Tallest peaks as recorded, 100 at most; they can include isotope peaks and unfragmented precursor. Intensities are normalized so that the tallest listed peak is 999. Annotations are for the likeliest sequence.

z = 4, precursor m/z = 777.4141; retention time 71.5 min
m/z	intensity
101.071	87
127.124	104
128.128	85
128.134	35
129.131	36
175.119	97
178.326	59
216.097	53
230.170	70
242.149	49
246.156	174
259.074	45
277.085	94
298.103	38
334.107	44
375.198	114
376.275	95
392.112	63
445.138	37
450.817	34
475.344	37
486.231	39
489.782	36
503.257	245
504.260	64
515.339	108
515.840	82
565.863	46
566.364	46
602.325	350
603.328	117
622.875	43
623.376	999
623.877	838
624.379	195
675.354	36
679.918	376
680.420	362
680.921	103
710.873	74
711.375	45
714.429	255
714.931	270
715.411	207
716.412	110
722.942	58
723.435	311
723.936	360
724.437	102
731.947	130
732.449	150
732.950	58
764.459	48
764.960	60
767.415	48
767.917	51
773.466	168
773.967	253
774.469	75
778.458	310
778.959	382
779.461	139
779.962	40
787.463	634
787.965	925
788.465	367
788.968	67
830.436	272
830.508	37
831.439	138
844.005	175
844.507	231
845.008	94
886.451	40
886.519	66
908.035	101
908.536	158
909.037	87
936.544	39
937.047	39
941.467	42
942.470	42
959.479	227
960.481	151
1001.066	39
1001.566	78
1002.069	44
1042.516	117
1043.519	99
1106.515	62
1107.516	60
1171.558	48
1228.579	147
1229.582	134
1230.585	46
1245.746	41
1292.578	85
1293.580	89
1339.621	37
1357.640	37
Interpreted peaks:
101.071  immonium Q
127.124  reporter ion
128.128  reporter ion
128.134  reporter ion
129.131  reporter ion
175.119  y1
216.097  int. SQ
230.170  cleaved tag
242.149  int. QI
246.156  y2
259.074  int. EM[Oxidation]-18
277.085  int. EM[Oxidation]
334.107  int. GEM[Oxidation]
375.198  y3
392.112  int. M[Oxidation]ED
450.817  b3(2+)
486.231  y4-17
503.257  y4
504.260  y4 isotope
515.339  b4(2+)
515.840  b4(2+) isotope
565.863  b5(2+)
566.364  b5(2+) isotope
602.325  y5
603.328  y5 isotope
623.376  b6(2+)
623.877  b6(2+) isotope
624.379  b6(2+) 2nd isotope
679.918  b7(2+)
680.420  b7(2+) isotope
680.921  b7(2+) 2nd isotope
714.429  b8-18(2+)
714.931  b8-18(2+) isotope
715.411  y6
716.412  y6 isotope
723.435  b8(2+)
723.936  b8(2+) isotope
724.437  b8(2+) 2nd isotope
787.463  b9(2+)
787.965  b9(2+) isotope
788.465  b9(2+) 2nd isotope
788.968  b9(2+) 3rd isotope
830.436  y7
831.439  y7 isotope
844.005  b10(2+)
844.507  b10(2+) isotope
845.008  b10(2+) 2nd isotope
908.035  b11(2+)
908.536  b11(2+) isotope
909.037  b11(2+) 2nd isotope
936.544  b12(2+)
937.047  b12(2+) isotope
941.467  y8-18
942.470  y8-18 isotope
959.479  y8
960.481  y8 isotope
1001.066  b13(2+)
1001.566  b13(2+) isotope
1002.069  b13(2+) 2nd isotope
1042.516  y9-64
1043.519  y9-64 isotope
1106.515  y9
1107.516  y9 isotope
1171.558  y10-64
1228.579  y11-64
1229.582  y11-64 isotope
1230.585  y11-64 2nd isotope
1245.746  b6
1292.578  y11
1293.580  y11 isotope
Proposed sequence: [TMT6plex]-K[Lactyl]K[TMT6plex]LETDISQIQGEM[Oxidation]EDIVQEAR
Confidence: 75%

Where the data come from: In terms of species, the sample is from Mus musculus. Experimental condition: strain: C57BL/6J; material: quadriceps muscle; extract: TiO2 phosphopeptide enrichment (acetyl-lysine flow-through); sex: male; mixed groups: young, aged, aged + Corylin, pooled reference. Enzyme used for proteolysis: trypsin. Instrument for these spectra: Orbitrap Fusion Lumos.